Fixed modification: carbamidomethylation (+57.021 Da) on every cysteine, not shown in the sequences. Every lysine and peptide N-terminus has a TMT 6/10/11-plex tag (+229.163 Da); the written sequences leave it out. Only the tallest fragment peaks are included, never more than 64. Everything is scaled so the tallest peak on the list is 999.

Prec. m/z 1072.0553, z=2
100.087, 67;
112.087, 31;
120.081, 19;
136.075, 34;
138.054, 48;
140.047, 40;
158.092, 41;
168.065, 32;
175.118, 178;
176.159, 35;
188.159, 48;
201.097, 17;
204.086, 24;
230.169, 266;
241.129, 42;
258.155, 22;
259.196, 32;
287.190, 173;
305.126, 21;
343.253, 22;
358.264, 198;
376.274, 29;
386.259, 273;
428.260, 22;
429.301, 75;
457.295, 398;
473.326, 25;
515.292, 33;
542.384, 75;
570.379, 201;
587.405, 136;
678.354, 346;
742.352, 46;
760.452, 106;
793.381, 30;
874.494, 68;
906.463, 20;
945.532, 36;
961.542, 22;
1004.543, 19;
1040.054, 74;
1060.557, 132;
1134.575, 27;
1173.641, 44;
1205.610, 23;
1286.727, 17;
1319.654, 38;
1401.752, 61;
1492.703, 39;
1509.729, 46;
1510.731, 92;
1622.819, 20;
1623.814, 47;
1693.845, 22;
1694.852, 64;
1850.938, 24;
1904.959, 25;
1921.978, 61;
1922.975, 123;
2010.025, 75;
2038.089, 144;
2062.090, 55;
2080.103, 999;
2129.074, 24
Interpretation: GVAIW[+3.9949]NADLLDYSGLM[+15.9949]R [90%]
PTMs: oxidation to kynurenine on W5 and oxidation on M16 | Elemental formula: C92[13C]4H152N23[15N]O29S | Share of listed intensity explained: 57% | Bond coverage: 12 of 16 | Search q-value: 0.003 | Protein's organism: Nematostella vectensis | Measured neutral mass: 2142.096 Da | Stretches of unproven order: Y12-M16
Fragment matches:
457.295,b3+
678.354,y6-CH4SO+
386.259,b2+
230.169,intact tag
570.379,b4+
358.264,a2+
175.118,y1+
287.190,b1+
1060.557,b8+
760.452,b5+
429.301,a3+
542.384,a4+
1040.054,parent-CH4SO++
874.494,b6+
1401.752,b11+
742.352,y6+
1509.729,y13-CH4SO+
1173.641,b9+
158.092,y1-NH3+
1319.654,y12-CH4SO+
945.532,b7+
136.075,imm(Y)
515.292,y5-CH4SO+
259.196,a1+
112.087,imm(R-NH3)
793.381,y7-CH4SO+
1134.575,y10-CH4SO+
1205.610,y11-CH4SO+
428.260,y4-CH4SO+
1693.845,y15-CH4SO+
258.155,y2-CH4SO+
305.126,y2-NH3+
1622.819,y14-CH4SO+
906.463,y8-CH4SO+
1286.727,b10+

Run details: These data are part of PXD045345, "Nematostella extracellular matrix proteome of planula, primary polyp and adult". The sample derives from Nematostella vectensis. Sample details: material: decellularized mesoglea (extracellular matrix). Enzymatic digestion was performed using trypsin. Source instrument: Q Exactive.